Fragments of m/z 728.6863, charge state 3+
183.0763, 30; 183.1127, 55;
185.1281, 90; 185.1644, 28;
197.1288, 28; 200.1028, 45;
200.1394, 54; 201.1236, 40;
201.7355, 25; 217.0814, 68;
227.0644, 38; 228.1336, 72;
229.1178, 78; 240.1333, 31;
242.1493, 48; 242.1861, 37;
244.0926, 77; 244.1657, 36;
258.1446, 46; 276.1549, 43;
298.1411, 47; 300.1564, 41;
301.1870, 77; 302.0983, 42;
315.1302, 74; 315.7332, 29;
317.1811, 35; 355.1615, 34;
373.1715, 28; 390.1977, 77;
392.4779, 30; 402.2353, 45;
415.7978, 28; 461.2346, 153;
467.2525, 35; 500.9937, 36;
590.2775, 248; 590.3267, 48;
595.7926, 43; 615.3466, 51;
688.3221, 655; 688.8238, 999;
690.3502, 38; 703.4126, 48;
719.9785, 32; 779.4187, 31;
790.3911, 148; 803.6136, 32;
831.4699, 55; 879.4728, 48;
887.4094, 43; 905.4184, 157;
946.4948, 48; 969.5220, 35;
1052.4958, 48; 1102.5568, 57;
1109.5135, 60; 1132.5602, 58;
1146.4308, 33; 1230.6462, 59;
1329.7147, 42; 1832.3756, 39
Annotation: y_2 +EK at 276.1549 | y_3 +N at 390.1977 | y_4 +A at 461.2346 | y_5 +E at 590.2775 | y_7 +TV at 790.3911 | y_8 +D at 905.4184 | y_9 +F at 1052.4958 | y_10 +G at 1109.5135 | b_2 +LK at 242.1861 | b_5 +AYN at 590.3267 | b_6 +L at 703.4126 | b_7 +Q at 831.4699 | b_8 +D at 946.4948 | b_10 +EG at 1132.5602 | y_2-18 at 258.1446 | y_3-17 at 373.1715 | y_8-18 at 887.4094 | b_12-18^2+ at 688.8238 | internal TV-18 at 183.1127 | internal KA at 200.1394 | internal TV at 201.1236 | internal DT at 217.0814 | internal NL at 228.1336 | internal VE at 229.1178 | internal LQ at 242.1493 | internal QD at 244.0926 | internal VEA at 300.1564 | internal DEG at 302.0983 | internal EAN at 315.1302
Potential peptides:
#1 LKAYNLQDEGFDTVEANEK (confidence 0.99)
Modified residues: none
Molecular formula: C95H146N24O35
Mass error: -0.5 ppm
Source protein: Riboflavin biosynthesis protein RibBA (ribBA, Q8KC35)
Species: Chlorobaculum tepidum

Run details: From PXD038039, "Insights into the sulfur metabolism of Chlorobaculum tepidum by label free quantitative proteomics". Biological source: Chlorobaculum tepidum TLS. Sample conditions: material: extracellular sulfur globules; time: 20 hours post incubation. Proteolytic enzyme: trypsin. The experiment used HCD for fragmentation.